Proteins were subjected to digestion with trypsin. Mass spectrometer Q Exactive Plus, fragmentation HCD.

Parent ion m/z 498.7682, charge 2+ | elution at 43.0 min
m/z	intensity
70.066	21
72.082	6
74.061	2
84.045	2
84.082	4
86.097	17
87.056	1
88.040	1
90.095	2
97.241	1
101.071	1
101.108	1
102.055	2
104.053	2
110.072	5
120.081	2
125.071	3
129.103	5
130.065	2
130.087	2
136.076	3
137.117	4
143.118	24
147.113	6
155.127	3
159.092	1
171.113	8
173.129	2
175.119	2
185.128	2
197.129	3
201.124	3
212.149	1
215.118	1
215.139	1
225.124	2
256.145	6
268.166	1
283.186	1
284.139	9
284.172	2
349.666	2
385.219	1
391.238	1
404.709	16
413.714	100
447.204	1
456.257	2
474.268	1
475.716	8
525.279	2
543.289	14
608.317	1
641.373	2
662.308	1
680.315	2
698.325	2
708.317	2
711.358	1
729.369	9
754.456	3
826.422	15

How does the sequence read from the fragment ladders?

The precursor appears at m/z 498.7682 with charge 2+; its neutral mass is 995.522 Da.

y series, read from the C-terminus, starting from water plus a proton (19.018):
y1 147.113: +128.095 = K
y2 284.172: +137.059 = H
y3 385.219: +101.047 = T
y4 456.257: +71.038 = A
y5 543.289: +87.032 = S
y6 729.369: +186.080 = W
y7 826.422: +97.053 = P
Delta (MH+ - last y): 170.11 = a gap (could be A + V, or G + L/I, in either order)

Here is the b series, read from the N-terminus and starting from a proton (1.007):
b2 171.113: +170.106 = a gap (could be A + V, or G + L/I, in either order)
b3 268.166: +97.053 = P

Result: {170.106}PWSATHK, incomplete where a mass is shown.

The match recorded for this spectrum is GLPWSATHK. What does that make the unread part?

GL accounts for the 170.106 gap (calc. 170.106).
Whole peptide: calculated 995.519 Da, measured 995.522.

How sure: firm
Fragment annotation:
* 70.066 = Imm-P
* 74.061 = Imm-T
* 84.082 = Imm-K-NH3
* 86.097 = Imm-L/I
* 101.108 = Imm-K
* 110.072 = Imm-H
* 129.103 = y1-H2O
* 130.087 = y1-NH3
* 143.118 = a2
* 147.113 = y1
* 159.092 = Imm-W
* 171.113 = b2
* 256.145 = internal PW-CO
* 268.166 = b3
* 284.139 = internal PW
* 284.172 = y2
* 385.219 = y3
* 404.709 = y7-H2O^2+
* 413.714 = y7^2+
* 456.257 = y4
* 525.279 = y5-H2O
* 543.289 = y5
* 680.315 = internal PWSATH
* 711.358 = y6-H2O
* 729.369 = y6
* 826.422 = y7